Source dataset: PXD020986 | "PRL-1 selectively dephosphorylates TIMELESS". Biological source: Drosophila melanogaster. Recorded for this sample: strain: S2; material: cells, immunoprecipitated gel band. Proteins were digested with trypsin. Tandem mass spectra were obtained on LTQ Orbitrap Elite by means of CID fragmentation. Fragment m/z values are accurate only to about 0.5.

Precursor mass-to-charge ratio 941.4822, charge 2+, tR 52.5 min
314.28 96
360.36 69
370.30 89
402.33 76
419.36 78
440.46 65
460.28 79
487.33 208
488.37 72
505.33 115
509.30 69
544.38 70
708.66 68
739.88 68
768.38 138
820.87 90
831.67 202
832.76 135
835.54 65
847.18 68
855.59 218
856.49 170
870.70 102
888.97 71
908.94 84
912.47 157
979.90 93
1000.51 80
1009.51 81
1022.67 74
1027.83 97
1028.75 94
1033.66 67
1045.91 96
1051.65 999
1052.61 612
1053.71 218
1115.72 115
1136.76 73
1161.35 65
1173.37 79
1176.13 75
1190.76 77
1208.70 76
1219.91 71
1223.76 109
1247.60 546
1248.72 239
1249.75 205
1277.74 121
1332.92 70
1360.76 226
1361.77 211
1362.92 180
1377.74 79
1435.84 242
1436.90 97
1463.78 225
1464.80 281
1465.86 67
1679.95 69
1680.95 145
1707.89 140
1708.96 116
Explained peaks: 419.36 [y3] | 768.38 [y5] | 855.59 [y6] | 1051.65 [y8] | 1377.74 [y11] | 1680.95 [y14] | 505.33 [b6] | 831.67 [b9] | 1277.74 [b13] | 1463.78 [b14] | 1707.89 [b16] | 402.33 [y3-NH3] | 1033.66 [y8-H2O] | 1190.76 [y9-NH3] | 1247.60 [y10-NH3] | 1360.76 [y11-NH3] | 487.33 [b6-H2O] | 1435.84 [a14] | 1679.95 [a16] | 488.37 [b6-H2O isotope] | 832.76 [b9 isotope] | 1052.61 [y8 isotope] | 1248.72 [y10-NH3 isotope] | 1361.77 [y11-NH3 isotope] | 1708.96 [b16 isotope]
Candidate: SGGFGVIGRPVSYE[Carbamidomethyl]PFR
Conf.: 90%
Modifications: carbamidomethylation on E14
Calculated mass: 1880.9533 Da
Precursor mass error: -1.9 ppm
Share of listed intensity explained: 58%
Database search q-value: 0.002
Measured neutral mass: 1880.950 Da
Order not shown by the fragments: S1-G3, F4-V6, I7-R9, P10-V11, P15-F16